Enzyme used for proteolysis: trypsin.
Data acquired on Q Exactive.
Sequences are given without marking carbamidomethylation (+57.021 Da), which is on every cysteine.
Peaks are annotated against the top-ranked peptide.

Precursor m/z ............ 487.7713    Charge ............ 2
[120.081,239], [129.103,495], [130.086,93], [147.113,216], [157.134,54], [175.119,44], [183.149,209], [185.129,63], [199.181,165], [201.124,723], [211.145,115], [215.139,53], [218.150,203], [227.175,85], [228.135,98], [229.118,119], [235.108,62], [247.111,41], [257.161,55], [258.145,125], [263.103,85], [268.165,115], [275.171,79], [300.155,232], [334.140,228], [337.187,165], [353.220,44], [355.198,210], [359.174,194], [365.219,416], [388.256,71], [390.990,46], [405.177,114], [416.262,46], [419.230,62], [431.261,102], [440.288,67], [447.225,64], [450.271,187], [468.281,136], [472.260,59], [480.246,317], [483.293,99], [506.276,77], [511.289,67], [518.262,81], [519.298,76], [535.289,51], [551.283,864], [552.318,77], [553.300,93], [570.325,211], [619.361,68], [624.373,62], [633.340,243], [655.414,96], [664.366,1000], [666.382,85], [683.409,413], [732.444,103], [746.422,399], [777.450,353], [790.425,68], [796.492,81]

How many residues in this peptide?
Its length is 8 residues.

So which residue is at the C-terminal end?
Residue: lysine (K).

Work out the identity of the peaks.
y1 at 147.113, y2 at 275.171, y3 at 388.256, y4 at 519.298, y5 at 633.340, y6 at 746.422, b2 at 229.118, y1-H2O at 129.103, y1-NH3 at 130.086, y2-H2O at 257.161, y2-NH3 at 258.145, a2 at 201.124

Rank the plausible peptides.
DILNMLQK
Conf.: 0.99

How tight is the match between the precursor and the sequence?
m/z calculated: 487.7706. Resulting error: +1.4 ppm.